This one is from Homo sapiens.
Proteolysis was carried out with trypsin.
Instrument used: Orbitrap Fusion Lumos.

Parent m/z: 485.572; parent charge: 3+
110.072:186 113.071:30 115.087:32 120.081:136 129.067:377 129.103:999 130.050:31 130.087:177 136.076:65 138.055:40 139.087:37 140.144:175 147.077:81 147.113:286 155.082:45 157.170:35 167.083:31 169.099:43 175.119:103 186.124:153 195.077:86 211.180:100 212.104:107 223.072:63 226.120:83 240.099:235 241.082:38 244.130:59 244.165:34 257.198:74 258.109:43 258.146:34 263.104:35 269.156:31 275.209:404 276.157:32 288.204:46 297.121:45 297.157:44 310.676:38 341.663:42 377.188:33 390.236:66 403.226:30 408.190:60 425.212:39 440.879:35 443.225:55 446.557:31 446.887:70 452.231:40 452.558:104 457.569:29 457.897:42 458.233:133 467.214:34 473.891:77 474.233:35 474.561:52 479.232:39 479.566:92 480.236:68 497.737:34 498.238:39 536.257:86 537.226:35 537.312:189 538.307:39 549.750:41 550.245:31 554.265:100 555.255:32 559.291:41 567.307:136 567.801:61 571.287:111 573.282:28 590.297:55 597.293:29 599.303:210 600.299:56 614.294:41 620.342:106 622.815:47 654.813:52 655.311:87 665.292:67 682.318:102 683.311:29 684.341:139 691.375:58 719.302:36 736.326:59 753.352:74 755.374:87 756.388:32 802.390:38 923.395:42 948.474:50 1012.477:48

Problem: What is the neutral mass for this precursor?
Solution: 1453.694 Da; that is (m/z − 1.00728) times 3.

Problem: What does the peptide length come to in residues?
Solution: Its length is 12 residues.

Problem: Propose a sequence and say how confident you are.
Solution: EQGKEQAM[Oxidation]FDKK
Match confidence: 99%
Alternatives: none

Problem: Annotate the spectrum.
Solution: 120.081 imm F, 129.103 y1-H2O, 130.087 y1-NH3, 147.113 y1, 240.099 b2-H2O, 241.082 b2-NH3, 257.198 y2-H2O, 258.109 b2, 269.156 y4²⁺, 275.209 y2, 297.121 b3-H2O, 341.663 b6-H2O²⁺, 390.236 y3, 425.212 b4-H2O, 443.225 b4, 479.566 parent-H2O³⁺, 497.737 y8-H2O²⁺, 498.238 y8-NH3²⁺, 537.312 y4, 554.265 b5-H2O, 590.297 y10-H2O²⁺, 599.303 y10²⁺, 620.342 y5-CH4SO, 654.813 y11-NH3²⁺, 682.318 b6-H2O, 683.311 b6-NH3, 684.341 y5, 691.375 y6-CH4SO, 753.352 b7-H2O, 755.374 y6, 948.474 y8-CH4SO, 1012.477 y8

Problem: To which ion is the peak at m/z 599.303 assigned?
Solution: The identity of the m/z 599.303 peak is y10²⁺: the last 10 residues (GKEQAMFDKK), charge 2+.